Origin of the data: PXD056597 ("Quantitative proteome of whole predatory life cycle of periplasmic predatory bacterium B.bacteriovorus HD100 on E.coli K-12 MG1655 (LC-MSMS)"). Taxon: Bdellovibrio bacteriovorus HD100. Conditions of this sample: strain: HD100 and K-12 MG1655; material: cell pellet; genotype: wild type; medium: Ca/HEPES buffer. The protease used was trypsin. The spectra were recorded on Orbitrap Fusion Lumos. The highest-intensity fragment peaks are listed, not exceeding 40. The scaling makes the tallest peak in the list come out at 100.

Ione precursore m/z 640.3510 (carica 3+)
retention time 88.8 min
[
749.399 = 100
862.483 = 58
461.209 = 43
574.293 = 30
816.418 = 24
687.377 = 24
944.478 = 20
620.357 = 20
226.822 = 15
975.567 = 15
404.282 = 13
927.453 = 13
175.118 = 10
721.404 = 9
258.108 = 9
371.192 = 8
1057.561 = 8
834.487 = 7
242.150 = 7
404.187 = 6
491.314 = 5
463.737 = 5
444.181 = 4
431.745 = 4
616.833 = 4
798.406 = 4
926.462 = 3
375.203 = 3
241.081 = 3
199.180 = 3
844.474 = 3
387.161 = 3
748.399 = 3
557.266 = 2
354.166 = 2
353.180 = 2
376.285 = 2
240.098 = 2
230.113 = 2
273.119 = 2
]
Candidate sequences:
1) (tmtpro)-VSEEIIQELIGNDR [firm, 99%]
Mass error: -1.1 ppm
Bond coverage: 12 of 13
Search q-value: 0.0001
From protein: DUF2066 domain-containing protein (Bd2077, Q6MLD5)
Order taken from the database: N12-D13
Fragment matches:
749.399 b4
862.483 b5
461.209 y4
574.293 y5
816.418 y7
687.377 y6
944.478 y8
620.357 b3
975.567 b6
404.282 b1
927.453 y8-NH3
175.118 y1
721.404 a4
258.108 internal QE
371.192 internal IQE
1057.561 y9
834.487 a5
242.150 internal IQ
404.187 y3
491.314 b2
463.737 y8-H2O²⁺
444.181 y4-NH3
798.406 y7-H2O
926.462 y8-H2O
844.474 b5-H2O
387.161 y3-NH3
557.266 y5-NH3
353.180 internal IQE-H2O
376.285 a1
240.098 internal QE-H2O
230.113 internal QE-CO
273.119 y2-NH3